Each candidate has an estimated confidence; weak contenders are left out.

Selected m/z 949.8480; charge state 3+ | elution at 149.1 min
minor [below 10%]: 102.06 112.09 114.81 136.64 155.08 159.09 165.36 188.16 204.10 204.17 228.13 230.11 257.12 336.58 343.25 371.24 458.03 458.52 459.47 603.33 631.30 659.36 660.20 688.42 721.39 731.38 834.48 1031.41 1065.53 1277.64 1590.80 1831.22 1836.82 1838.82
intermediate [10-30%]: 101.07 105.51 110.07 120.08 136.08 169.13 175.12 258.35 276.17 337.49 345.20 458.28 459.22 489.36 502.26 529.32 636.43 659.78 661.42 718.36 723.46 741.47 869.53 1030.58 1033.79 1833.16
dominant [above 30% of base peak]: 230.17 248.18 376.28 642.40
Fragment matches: y1 175.12 | y2 276.17 | y4 502.26 | y5 631.30 | y8 1277.64 | y10^2 731.38 | y11 1590.80 | b1 345.20 | b2 458.28 | b3 529.32 | b4 642.40 | b5 741.47 | b6 869.53 | b5-H2O 723.46 | immonium Q 101.07 | immonium E 102.06 | immonium R-NH3 112.09 | immonium F 120.08 | whole tag 230.17
Match: [TMT6plex]-DIALVQQLFEALC[Carbamidomethyl]K[TMT6plex]EEPETR
Chance of being right: 0.99
Other candidates: n/a
Modified residues: a TMT 6/10/11-plex tag on the N-terminus, carbamidomethylation on C13 and a TMT 6/10/11-plex tag on K14
Chemical formula: C120[13C]8H209N29[15N]2O39S
Theoretical neutral mass: 2846.5254 Da
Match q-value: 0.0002
Protein match: Proteasome adapter and scaffold protein ECM29 (Ecpas, Q6PDI5)
Residues: 432-451
Protein's organism: Mus musculus
Precursor neutral mass: 2846.522 Da

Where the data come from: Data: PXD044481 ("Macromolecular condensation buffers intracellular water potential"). The sample material stems from Mus musculus. Conditions of this sample: material: primary lung fibroblasts; tmt channels: control, hypoosmotic, hyperosmotic, low temperature, high temperature (duplicates) mixed in one run. Digestion protease: trypsin. Data were collected with HCD fragmentation on Q Exactive.